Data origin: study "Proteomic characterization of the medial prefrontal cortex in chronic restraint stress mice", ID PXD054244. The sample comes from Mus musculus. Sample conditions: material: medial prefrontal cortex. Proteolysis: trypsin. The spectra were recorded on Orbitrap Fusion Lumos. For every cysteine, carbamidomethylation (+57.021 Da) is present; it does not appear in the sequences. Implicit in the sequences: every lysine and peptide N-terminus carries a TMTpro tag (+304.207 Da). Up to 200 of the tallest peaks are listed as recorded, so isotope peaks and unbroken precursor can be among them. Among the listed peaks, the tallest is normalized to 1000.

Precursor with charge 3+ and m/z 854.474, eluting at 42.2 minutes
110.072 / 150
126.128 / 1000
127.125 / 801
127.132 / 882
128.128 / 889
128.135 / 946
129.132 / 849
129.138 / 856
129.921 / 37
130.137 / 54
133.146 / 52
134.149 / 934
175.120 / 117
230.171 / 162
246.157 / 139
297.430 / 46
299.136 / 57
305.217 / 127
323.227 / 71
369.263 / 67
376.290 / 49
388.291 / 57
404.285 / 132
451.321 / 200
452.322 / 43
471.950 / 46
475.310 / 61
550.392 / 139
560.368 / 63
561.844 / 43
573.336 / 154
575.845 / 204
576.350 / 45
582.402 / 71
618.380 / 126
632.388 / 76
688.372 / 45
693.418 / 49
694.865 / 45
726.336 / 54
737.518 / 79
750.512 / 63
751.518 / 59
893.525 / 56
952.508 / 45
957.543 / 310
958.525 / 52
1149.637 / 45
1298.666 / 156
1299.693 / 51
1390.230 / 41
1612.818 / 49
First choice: KPDSNLPEDGLVDVVEAR
Est. probability: 0.99
Other candidates: -
Formula: C99[13C]14H187N25[15N]4O37 | Matched intensity: 82% | Bonds covered: 9 of 17 | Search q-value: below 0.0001 | Neutral mass: 2560.400 Da
Peak labels:
mz,ion
126.13,reporter ion
128.14,reporter ion
134.15,reporter ion
128.13,reporter ion
127.13,reporter ion
129.14,reporter ion
129.13,reporter ion
127.13,reporter ion
957.54,y9
575.85,b5^2
1298.67,y12
573.34,y5
246.16,y2
305.22,intact tag
175.12,y1
737.52,b1
632.39,b6^2
369.26,b1^2
475.31,b3^2
130.14,reporter ion
133.15,reporter ion
1612.82,y15
688.37,y6
1149.64,b16-H2O^2
576.35,b5^2 M+1